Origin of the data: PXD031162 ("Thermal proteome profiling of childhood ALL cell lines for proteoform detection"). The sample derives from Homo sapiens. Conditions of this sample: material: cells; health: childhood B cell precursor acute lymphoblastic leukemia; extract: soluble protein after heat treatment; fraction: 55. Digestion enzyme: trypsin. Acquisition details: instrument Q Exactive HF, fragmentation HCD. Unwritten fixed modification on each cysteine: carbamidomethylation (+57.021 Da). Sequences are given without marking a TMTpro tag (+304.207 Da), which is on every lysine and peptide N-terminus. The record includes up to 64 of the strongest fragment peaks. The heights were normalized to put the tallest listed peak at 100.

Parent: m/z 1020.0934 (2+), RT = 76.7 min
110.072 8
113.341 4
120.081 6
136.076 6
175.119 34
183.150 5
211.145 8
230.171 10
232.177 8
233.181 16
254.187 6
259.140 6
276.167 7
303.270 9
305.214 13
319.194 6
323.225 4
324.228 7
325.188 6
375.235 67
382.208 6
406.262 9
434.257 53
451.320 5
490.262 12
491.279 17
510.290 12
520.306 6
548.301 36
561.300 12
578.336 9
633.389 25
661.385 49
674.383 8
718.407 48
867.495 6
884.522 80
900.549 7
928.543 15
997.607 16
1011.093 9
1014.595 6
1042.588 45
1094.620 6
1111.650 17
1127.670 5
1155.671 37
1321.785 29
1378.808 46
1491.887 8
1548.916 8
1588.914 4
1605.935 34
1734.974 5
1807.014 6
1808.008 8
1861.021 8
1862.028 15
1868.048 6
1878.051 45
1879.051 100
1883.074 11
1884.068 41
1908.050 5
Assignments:
175.12	y1
276.17	y2
375.24	y3
490.26	y4
561.30	y5
674.38	y6
884.52	y8
997.61	y9
1111.65	y10
1321.79	y12
1378.81	y13
1491.89	y14
1548.92	y15
1605.94	y16
434.26	b1
491.28	b2
548.30	b3
661.39	b4
718.41	b5
928.54	b7
1042.59	b8
1155.67	b9
259.14	y2-NH3
867.50	y8-NH3
1094.62	y10-NH3
1588.91	y16-NH3
406.26	a1
520.31	a3
633.39	a4
900.55	a7
1014.60	a8
1127.67	a9
1011.09	prec-H2O^2+
183.15	int PL-CO
211.15	int PL
324.23	int IPL
325.19	int PLN
382.21	int GPLN
510.29	int PLLAD
305.21	intact tag
Sequence: EGGLGPLNIPLLADVTR, 0.99
Formula: C85[13C]7H156N22[15N]2O27
Calculated mass: 2038.1747 Da
Backbone bonds with an ion: 14 of 16
Source protein: Peroxiredoxin-2 (PRDX2, P32119)
Protein positions: 93-109
Order taken from the database: P6-L7, P10-L11